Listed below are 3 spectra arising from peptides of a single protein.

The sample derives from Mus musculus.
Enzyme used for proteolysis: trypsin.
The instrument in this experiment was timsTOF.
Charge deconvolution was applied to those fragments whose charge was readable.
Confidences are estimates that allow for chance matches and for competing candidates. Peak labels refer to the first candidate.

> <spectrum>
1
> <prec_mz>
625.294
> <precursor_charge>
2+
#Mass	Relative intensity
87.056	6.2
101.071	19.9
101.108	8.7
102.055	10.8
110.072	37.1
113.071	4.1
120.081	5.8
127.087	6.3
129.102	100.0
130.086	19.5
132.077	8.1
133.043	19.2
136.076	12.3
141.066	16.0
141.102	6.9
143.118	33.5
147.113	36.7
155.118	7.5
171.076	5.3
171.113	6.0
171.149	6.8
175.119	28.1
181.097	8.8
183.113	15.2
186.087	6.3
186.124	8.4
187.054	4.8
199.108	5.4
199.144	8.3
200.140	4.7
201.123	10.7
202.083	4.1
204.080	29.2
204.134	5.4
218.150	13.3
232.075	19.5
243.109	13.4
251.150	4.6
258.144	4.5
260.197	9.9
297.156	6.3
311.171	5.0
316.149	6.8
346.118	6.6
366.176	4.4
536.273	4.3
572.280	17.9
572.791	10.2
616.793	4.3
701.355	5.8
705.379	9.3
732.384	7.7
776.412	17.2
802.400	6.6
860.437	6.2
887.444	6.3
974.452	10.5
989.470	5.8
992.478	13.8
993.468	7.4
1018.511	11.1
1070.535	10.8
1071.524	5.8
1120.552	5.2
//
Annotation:
147.113 → y1 +K
218.150 → y2 +A
705.379 → y7
776.412 → y8 +A
1018.511 → y10 +NQ
232.075 → b2 +C(+57.02)A
346.118 → b3 +N
129.102 → y1-H2O
130.086 → y1-NH3
200.140 → y2-H2O
201.123 → y2-NH3
887.444 → y9-NH3
536.273 → y11-H2O 2+
133.043 → a1
204.080 → a2
87.056 → immonium N
101.071 → immonium Q
101.108 → immonium K
102.055 → immonium E
First choice: C(+57.02)ANQASETAVAK (prob. 0.99)

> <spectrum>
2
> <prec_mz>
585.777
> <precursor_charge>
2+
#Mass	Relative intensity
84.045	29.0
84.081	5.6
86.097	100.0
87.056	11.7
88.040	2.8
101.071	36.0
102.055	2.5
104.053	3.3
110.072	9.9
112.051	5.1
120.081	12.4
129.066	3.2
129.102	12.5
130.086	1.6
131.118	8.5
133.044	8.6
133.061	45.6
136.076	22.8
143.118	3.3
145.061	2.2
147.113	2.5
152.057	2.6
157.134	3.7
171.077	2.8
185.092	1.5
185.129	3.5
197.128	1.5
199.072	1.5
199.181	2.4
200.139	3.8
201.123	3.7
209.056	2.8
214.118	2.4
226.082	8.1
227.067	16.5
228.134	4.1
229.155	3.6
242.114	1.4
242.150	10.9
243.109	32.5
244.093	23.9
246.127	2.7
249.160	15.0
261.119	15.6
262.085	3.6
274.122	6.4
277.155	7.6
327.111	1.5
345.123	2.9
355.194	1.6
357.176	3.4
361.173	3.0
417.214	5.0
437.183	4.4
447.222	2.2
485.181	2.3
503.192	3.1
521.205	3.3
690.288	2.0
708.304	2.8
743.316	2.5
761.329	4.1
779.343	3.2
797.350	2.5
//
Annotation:
133.061 → y1 +N
261.119 → y2 +Q
277.155 → b2 +YI
437.183 → b3 +C(+57.02)
797.350 → b7
243.109 → y2-H2O
244.093 → y2-NH3
357.176 → y3-NH3
708.304 → b6-H2O
779.343 → b7-H2O
249.160 → a2
157.134 → internal-AI-CO
185.129 → internal-AI
242.150 → internal-IQ
246.127 → internal-IC(+57.02)-CO
262.085 → internal-C(+57.02)T
274.122 → internal-IC(+57.02)
361.173 → internal-TTSA
84.045 → immonium Q-NH3
86.097 → immonium L/I
87.056 → immonium N
101.071 → immonium Q
133.044 → immonium C(cam)
136.076 → immonium Y
First choice: YIC(+57.02)TTSAIQN (prob. 0.99)

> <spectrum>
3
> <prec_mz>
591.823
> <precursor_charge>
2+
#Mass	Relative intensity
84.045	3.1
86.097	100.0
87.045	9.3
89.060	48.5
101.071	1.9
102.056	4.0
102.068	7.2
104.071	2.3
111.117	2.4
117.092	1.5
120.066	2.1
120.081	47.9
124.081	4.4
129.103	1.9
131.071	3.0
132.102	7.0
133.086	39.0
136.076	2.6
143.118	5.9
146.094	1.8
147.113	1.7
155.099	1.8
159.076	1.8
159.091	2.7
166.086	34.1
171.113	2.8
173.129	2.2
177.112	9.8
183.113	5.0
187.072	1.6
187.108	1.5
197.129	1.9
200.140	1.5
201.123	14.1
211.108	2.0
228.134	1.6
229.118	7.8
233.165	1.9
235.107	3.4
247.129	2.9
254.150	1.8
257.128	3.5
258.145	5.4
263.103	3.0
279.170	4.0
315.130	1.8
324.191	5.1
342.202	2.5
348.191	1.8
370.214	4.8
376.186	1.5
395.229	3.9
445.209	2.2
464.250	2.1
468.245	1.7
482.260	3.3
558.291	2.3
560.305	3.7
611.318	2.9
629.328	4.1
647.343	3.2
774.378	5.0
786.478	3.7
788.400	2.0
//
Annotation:
166.086 → y1 +F
279.170 → y2 +L
229.118 → b2 +EV
342.202 → b3 +L
647.343 → b6 +ASF
211.108 → b2-H2O
324.191 → b3-H2O
395.229 → b4-H2O
482.260 → b5-H2O
629.328 → b6-H2O
102.056 → a1
201.123 → a2
143.118 → internal-GL-CO
159.076 → internal-AS
171.113 → internal-GL
235.107 → internal-SF
258.145 → internal-ISG
348.191 → internal-SFI
84.045 → immonium E-H2O
86.097 → immonium L/I
120.081 → immonium F
First choice: EVLASFISGLF (prob. 0.99)

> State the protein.
ATP-citrate synthase (Acly, Q91V92).

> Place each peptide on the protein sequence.
YICTTSAIQN (18-27), EVLASFISGLF (179-189), CANQASETAVAK (754-765).

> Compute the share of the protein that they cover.
covered=33; length=1091 residues; coverage=3%